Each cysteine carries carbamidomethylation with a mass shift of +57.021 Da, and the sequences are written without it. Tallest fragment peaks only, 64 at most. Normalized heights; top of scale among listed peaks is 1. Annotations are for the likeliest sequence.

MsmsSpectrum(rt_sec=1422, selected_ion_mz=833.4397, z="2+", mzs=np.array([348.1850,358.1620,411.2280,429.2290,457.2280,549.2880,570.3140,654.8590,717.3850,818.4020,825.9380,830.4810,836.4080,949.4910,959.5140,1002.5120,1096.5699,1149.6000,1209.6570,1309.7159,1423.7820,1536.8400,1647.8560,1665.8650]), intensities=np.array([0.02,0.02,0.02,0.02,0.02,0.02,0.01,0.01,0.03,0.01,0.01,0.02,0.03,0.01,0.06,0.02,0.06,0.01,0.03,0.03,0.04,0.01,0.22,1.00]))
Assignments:
* 348.19 = y3
* 358.16 = b3
* 457.23 = b4
* 570.31 = b5
* 654.86 = y12^2
* 717.39 = y7
* 818.40 = b7-18
* 830.48 = y8
* 836.41 = b7
* 949.49 = b8
* 959.51 = y9
* 1002.51 = b9-18
* 1096.57 = y10
* 1209.66 = y11
* 1423.78 = y13
* 1536.84 = y14
Peptide call: ELDVLHELAQGLSNK
Confidence in the match: confident, 99%
Other contenders: none
PTMs: none; Share of listed intensity explained: 24%; Observed mass: 1664.865 Da

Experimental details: Enzyme used for proteolysis: trypsin. Recorded on timsTOF Pro.